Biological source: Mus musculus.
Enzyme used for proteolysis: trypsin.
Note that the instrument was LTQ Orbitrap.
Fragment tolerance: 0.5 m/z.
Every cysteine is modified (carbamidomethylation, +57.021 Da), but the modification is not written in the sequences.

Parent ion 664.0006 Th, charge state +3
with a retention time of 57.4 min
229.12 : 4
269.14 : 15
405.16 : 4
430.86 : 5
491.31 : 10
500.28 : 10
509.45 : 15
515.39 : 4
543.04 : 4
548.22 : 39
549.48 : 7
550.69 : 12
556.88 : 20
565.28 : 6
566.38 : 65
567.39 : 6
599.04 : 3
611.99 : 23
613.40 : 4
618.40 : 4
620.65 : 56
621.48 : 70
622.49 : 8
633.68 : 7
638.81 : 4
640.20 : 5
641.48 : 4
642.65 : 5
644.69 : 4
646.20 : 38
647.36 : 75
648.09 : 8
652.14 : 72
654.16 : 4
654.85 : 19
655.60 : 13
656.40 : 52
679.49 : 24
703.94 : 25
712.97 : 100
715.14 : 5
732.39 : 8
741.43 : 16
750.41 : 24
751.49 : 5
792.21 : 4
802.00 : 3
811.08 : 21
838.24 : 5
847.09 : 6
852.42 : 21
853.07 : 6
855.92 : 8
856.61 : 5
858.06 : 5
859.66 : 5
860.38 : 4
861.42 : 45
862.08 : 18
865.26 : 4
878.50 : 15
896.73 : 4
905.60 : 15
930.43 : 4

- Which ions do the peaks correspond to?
  269.14 = b2 | 491.31 = y4-H2O or b8-H2O^2 | 500.28 = b8^2 | 509.45 = y4 | 556.88 = b9^2 | 566.38 = y5 | 567.39 = y5 iso1 | 611.99 = b10-H2O^2 | 618.40 = b5 | 620.65 = y16^3 or b10^2 | 647.36 = b11-H2O^2 | 656.40 = b11^2 | 679.49 = y6 | 703.94 = b12-H2O^2 | 712.97 = b12^2 | 741.43 = b13^2 | 750.41 = y7 | 751.49 = y7 iso1 | 811.08 = y14^2 | 855.92 = b15^2 | 861.42 = y15^2 | 878.50 = y8 | 905.60 = b16^2

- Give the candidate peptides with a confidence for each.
  MHTTFEHDIQALGTQVR(+6.02) [near certain]